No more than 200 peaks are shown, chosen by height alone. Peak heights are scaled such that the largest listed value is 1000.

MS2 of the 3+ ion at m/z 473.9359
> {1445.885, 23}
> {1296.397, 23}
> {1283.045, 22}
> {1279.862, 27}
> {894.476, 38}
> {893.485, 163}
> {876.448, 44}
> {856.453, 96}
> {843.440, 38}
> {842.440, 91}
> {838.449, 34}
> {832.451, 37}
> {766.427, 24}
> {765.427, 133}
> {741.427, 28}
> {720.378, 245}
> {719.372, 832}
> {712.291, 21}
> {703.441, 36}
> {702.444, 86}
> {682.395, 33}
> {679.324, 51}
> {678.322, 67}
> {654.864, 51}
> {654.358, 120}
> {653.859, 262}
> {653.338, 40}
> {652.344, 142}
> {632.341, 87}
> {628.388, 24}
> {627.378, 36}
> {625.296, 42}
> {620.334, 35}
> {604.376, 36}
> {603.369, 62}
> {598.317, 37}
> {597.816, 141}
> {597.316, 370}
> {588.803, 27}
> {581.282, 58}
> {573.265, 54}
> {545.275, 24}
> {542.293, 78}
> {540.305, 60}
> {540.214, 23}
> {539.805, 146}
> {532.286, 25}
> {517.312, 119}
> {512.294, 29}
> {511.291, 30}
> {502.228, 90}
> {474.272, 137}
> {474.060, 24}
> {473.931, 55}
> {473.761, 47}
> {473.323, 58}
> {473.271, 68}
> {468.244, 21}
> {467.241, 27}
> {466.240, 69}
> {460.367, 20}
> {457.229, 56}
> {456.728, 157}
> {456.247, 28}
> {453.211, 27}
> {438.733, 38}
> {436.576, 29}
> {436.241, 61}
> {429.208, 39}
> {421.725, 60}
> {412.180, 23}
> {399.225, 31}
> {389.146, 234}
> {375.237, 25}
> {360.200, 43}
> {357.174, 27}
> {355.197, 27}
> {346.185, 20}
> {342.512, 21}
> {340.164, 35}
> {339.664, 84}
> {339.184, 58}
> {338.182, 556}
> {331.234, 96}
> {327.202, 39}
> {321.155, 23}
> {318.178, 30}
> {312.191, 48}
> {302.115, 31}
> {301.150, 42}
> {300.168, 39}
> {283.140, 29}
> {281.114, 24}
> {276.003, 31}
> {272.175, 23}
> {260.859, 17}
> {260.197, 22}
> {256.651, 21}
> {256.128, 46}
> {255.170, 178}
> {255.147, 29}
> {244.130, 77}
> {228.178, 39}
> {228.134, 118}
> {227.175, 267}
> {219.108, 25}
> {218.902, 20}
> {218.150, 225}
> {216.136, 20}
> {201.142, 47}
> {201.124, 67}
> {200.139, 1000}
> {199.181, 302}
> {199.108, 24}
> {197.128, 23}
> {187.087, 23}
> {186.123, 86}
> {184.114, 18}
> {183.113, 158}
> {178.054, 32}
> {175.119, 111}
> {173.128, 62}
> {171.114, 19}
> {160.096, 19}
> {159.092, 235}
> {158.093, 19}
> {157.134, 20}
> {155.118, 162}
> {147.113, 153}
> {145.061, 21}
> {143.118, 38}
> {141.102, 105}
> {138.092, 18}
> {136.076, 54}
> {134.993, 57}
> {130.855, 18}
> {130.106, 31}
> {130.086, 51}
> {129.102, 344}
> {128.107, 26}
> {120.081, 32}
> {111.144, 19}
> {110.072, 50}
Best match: ILDGKQIAKDYR - 99%
Modifications: none
Monoisotopic mass: 1418.7882 Da
Matched intensity: 29%
Backbone bonds with an ion: 10 of 11
Organism: Staphylococcus aureus
Residues the ladder does not order: A8-K9
Interpreted peaks:
- 175.12: y1 +R
- 338.18: y2 +Y
- 453.21: y3 +D
- 652.34: y5 +AK
- 765.43: y6 +I
- 893.49: y7 +Q
- 511.29: y8^2 +K
- 539.81: y9^2 +G
- 597.32: y10^2 +D
- 653.86: y11^2 +L
- 436.24: y11^3
- 227.18: b2 +IL
- 399.23: b4 +DG
- 158.09: y1-NH3
- 321.16: y2-NH3
- 438.73: y7-NH3^2
- 588.80: y10-NH3^2
- 199.18: a2
- 301.15: int. DGK
- 429.21: int. DGKQ
- 136.08: imm. Y
- 228.18: b2 isotope
- 339.18: y2 isotope
- 436.58: y11^3 isotope
- 540.31: y9^2 isotope
- 597.82: y10^2 isotope
- 598.32: y10^2 2nd isotope
- 654.36: y11^2 isotope
- 654.86: y11^2 2nd isotope
- 766.43: y6 isotope
Another precursor seems to contribute: NISDWIAK/2 at m/z 473.75, with y1 147.11, y2 218.15, b2 228.13, y3 331.23, y4 517.31, y5 632.34, y6 719.37

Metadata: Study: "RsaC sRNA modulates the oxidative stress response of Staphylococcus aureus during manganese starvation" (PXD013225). Species: Staphylococcus aureus. Sample conditions: material: cytoplasmic proteins; method: label-free nanoLC-MS/MS. Peptides were produced with trypsin as the protease.